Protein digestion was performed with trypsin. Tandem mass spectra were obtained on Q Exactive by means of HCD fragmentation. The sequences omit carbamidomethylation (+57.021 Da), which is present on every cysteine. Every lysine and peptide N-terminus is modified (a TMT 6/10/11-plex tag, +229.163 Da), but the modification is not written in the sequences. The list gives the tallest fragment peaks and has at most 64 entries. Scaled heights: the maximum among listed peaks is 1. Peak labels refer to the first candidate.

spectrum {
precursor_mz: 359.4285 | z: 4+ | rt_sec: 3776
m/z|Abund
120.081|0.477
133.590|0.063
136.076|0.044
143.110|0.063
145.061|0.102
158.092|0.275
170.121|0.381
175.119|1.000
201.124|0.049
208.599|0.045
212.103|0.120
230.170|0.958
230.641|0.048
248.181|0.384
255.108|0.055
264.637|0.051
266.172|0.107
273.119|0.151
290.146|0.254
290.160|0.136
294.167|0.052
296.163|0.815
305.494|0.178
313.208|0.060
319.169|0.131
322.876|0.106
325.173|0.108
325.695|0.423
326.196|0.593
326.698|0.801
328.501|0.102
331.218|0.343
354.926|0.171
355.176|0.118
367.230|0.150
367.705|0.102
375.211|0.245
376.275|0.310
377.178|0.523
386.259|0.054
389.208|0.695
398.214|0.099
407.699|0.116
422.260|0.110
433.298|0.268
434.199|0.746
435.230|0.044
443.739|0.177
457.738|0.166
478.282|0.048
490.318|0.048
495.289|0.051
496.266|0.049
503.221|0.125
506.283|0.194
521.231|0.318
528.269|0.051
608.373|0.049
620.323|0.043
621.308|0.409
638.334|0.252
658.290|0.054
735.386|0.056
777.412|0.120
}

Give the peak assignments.
175.119 (y1 +R), 290.146 (y2 +D), 377.178 (y3 +S), 434.199 (y4 +G), 521.231 (y5 +S), 658.290 (y6 +H), 407.699 (y7(2+) +R), 506.283 (b2 +EF), 621.308 (b3 +D), 777.412 (b4 +R), 389.208 (b4(2+)), 457.738 (b5(2+) +H), 305.494 (b5(3+)), 158.092 (y1-NH3), 273.119 (y2-NH3), 208.599 (y4-H2O(2+)), 503.221 (y5-H2O), 331.218 (a1), 478.282 (a2), 354.926 (p-H2O(4+)), 145.061 (int. SG), 266.172 (int. RH-CO), 294.167 (int. RH), 120.081 (immonium F), 230.170 (tag ion), 355.176 (p-H2O(4+) M+1)

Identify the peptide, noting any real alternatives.
EFDRHSGSDR (0.99)

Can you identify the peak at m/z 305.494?
The peak at m/z 305.494 comes from b5(3+), that is, the first 5 residues (EFDRH), charge 3+.

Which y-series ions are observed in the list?
y1, y2, y3, y4, y5, y6 and y7.